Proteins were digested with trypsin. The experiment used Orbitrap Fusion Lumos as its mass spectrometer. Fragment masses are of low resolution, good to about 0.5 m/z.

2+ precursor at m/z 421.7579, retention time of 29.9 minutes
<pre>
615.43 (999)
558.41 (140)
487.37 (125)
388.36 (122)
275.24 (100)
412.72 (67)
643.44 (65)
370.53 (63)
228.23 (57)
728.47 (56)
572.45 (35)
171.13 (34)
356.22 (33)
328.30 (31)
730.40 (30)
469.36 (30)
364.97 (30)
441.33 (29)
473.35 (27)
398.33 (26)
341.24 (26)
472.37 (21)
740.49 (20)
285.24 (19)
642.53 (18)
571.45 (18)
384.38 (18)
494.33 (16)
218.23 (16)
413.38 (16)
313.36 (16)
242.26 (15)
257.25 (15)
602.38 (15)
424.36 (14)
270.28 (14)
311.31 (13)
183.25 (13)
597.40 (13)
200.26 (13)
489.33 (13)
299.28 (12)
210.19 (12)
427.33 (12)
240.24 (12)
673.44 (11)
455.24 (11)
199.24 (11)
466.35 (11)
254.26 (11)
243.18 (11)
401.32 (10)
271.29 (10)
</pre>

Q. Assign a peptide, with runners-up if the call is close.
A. GGLGAVLGAK
Confidence: confident

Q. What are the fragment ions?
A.
b3	228.23
y3	275.24
a5	328.30
b5	356.22
y8^2+	364.97
y4	388.36
y5-18	469.36
y5	487.37
y6	558.41
y7	615.43
y8	728.47

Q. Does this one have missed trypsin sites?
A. No site was missed.

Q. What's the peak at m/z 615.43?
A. Ion: y7. m/z: 615.43. Corresponds to the last 7 residues (GAVLGAK), charge 1+.

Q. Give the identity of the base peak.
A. m/z 615.43 is labelled y7, which refers to the last 7 residues (GAVLGAK), charge 1+.